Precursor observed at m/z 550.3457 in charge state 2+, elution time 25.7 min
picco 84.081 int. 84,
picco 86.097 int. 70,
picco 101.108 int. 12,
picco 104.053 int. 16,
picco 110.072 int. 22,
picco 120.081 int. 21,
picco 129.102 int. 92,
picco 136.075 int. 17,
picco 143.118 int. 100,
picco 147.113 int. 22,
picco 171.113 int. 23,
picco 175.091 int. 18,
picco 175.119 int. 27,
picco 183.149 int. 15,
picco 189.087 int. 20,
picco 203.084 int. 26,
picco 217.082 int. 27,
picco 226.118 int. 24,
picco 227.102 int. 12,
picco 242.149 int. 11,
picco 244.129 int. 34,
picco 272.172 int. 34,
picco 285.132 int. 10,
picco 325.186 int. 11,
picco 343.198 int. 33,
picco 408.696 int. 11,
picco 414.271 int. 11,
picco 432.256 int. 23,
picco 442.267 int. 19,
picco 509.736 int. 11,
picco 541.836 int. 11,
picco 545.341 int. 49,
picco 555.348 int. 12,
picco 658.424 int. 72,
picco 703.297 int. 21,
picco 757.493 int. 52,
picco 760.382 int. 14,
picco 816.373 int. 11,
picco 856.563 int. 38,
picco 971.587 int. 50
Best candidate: KDVVIISAVR
Match confidence: 99%
Modifications: none; Precursor error: +0.7 ppm; Share of listed intensity explained: 65%; Backbone bonds with an ion: 7 of 9; Protein's organism: Psylliodes chrysocephalus; Precursor neutral mass: 1098.677 Da
Annotation:
84.081  imm. K-NH3
86.097  imm. L/I
101.108  a1
143.118  internal AV-CO
171.113  internal AV
175.119  y1
226.118  b2-H2O
227.102  b2-NH3
244.129  b2
325.186  b3-H2O
343.198  b3
414.271  a4
432.256  y4
442.267  b4
541.836  prec-NH3 2+
545.341  y5
555.348  b5
658.424  y6
757.493  y7
856.563  y8
971.587  y9

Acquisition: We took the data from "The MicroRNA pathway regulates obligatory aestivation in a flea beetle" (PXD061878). Organism of origin: Psylliodes chrysocephalus. Experimental condition: material: whole body, adult females (pool of 4). Digestion enzyme: trypsin. Mass spectrometer: Q Exactive. Fragmentation method: HCD.